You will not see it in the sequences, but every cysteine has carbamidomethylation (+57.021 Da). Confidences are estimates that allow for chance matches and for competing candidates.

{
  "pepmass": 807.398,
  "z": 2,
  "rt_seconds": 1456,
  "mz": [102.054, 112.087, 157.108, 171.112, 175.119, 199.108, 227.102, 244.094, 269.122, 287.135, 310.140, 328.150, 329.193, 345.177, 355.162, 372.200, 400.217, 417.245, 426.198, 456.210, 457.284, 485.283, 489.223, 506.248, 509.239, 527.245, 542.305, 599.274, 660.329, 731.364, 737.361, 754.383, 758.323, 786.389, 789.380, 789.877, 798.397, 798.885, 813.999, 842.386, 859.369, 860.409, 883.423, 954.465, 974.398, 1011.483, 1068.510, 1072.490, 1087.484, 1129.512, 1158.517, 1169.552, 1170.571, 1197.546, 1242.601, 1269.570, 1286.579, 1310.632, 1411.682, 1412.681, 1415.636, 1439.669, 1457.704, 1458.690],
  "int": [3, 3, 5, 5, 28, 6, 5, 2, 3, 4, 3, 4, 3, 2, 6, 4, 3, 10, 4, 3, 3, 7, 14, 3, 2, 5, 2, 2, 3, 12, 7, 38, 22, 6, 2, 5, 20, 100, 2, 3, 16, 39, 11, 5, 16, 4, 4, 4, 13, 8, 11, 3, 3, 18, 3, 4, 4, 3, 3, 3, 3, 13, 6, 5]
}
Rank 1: RGSALGPDEAGGELER - near certain
Modifications: none; Order taken from the database: G2-A4, P7-D8
Labelled peaks: 102.054 is immonium E; 112.087 is immonium R-NH3; 157.108 is y1-H2O; 171.112 is internal-LG; 175.119 is y1; 244.094 is internal-GGE; 287.135 is y2-NH3; 372.200 is b4; 400.217 is y3-NH3; 417.245 is y3; 457.284 is a5; 485.283 is b5; 506.248 is b11²⁺; 542.305 is b6; 599.274 is b13²⁺; 660.329 is y6; 731.364 is y7; 737.361 is b8-NH3; 754.383 is b8; 798.397 is parent-H2O²⁺; 798.885 is parent-NH3²⁺; 860.409 is y8; 883.423 is b9; 954.465 is b10; 1011.483 is b11; 1068.510 is b12; 1072.490 is y10; 1129.512 is y11; 1169.552 is a13; 1197.546 is b13; 1242.601 is y12; 1310.632 is b14; 1411.682 is a15; 1412.681 is a15+i; 1439.669 is b15; 1457.704 is y15

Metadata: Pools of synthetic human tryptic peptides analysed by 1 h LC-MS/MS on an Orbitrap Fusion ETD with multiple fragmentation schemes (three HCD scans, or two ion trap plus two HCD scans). Which fragmentation method? HCD. Material: synthetic peptides.